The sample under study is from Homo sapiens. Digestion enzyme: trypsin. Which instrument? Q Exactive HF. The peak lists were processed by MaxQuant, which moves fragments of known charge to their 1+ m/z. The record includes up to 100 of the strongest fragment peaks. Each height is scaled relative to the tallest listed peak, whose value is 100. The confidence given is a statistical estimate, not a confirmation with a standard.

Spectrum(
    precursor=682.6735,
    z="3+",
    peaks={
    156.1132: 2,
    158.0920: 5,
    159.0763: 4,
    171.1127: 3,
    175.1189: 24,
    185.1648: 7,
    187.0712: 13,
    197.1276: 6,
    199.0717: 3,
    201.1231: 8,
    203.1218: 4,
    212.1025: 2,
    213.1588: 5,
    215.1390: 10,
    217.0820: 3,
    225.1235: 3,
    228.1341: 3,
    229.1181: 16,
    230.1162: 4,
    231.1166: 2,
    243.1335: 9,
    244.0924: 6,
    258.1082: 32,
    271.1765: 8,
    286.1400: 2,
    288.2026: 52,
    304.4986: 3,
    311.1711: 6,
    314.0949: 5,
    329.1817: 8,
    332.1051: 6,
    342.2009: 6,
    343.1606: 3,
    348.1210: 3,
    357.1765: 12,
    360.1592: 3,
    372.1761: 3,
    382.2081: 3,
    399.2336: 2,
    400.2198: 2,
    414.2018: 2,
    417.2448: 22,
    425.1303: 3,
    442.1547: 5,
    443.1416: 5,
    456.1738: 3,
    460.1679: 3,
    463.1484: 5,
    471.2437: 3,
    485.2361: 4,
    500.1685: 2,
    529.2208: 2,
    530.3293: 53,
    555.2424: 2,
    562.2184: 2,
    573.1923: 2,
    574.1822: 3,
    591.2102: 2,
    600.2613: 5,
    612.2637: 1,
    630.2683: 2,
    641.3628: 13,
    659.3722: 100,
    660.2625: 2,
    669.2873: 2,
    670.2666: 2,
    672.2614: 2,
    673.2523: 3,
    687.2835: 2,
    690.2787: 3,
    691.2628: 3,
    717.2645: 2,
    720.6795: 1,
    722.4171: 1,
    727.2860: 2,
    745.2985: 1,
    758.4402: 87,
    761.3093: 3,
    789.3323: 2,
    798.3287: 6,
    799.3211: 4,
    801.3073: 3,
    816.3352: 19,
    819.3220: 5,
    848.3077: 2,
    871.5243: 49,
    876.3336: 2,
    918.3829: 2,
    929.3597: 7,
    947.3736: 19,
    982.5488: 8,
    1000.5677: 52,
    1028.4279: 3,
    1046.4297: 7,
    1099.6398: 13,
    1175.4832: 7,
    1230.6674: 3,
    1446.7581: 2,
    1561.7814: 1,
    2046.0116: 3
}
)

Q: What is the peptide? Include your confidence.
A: ADAVQDSEMVELVELEIR (confidence 99%)

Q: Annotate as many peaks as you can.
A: 158.0920 y1-NH3 | 159.0763 a2 | 171.1127 internal AV | 175.1189 y1 | 185.1648 internal LV-CO | 187.0712 b2 | 199.0717 internal SE-H2O | 201.1231 internal VE-CO | 203.1218 internal MV-CO | 213.1588 internal LV | 215.1390 internal EL-CO | 217.0820 internal SE | 225.1235 internal EL-H2O | 228.1341 internal VQ | 229.1181 internal VE | 230.1162 a3 | 231.1166 internal MV | 243.1335 internal EL | 244.0924 internal QD | 258.1082 b3 | 271.1765 y2-NH3 | 286.1400 internal DAV | 288.2026 y2 | 329.1817 a4 | 342.2009 internal VEL | 343.1606 internal VQD | 348.1210 internal SEM | 357.1765 b4 | 360.1592 internal EMV | 372.1761 internal ELE | 399.2336 y3-H2O | 400.2198 y3-NH3 | 417.2448 y3 | 460.1679 internal QDSE | 463.1484 internal DSEM | 471.2437 internal ELVE | 485.2361 b5 | 530.3293 y4 | 600.2613 b6 | 641.3628 y5-H2O | 659.3722 y5 | 669.2873 b7-H2O | 670.2666 b7-NH3 | 758.4402 y6 | 798.3287 b8-H2O | 816.3352 b8 | 871.5243 y7 | 929.3597 b9-H2O | 947.3736 b9 | 982.5488 y8-H2O | 1000.5677 y8 | 1028.4279 b10-H2O | 1099.6398 y9 | 1175.4832 b11 | 1230.6674 y10 | 1446.7581 y12 | 1561.7814 y13 | 2046.0116 precursor

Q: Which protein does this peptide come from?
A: Elongation factor Tu, mitochondrial (TUFM, P49411), residues 186 to 203.

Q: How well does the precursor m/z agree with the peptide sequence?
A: The calculated value is m/z 682.6735, and the resulting error is 0.0 ppm.

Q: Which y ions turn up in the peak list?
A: y1, y2, y3, y4, y5, y6, y7, y8, y9, y10, y12 and y13.